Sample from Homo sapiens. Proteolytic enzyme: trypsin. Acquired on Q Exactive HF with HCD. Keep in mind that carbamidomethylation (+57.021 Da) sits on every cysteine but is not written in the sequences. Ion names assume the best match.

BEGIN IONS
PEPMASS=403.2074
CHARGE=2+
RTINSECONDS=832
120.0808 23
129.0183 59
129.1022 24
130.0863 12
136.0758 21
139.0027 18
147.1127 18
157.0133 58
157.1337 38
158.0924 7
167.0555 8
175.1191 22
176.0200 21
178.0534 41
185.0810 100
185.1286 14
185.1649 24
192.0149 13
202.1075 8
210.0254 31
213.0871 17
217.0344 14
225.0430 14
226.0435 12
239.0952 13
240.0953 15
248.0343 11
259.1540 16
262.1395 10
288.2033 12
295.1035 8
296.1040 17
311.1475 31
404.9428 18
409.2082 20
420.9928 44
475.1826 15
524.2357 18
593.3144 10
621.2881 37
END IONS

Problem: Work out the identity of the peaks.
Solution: 147.1127 y1 +K, 262.1395 y2 +D, 409.2082 y3 +F, 524.2357 y4 +D, 621.2881 y5 +P, 311.1475 y5++, 185.1286 b2 +LA, 129.1022 y1-H2O, 130.0863 y1-NH3, 157.1337 a2, 475.1826 internal-PDFD, 120.0808 Imm-F

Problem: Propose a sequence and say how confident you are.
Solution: LAPDFDK
How sure: confident, 99%

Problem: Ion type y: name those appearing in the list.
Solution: y1, y2, y3, y4 and y5.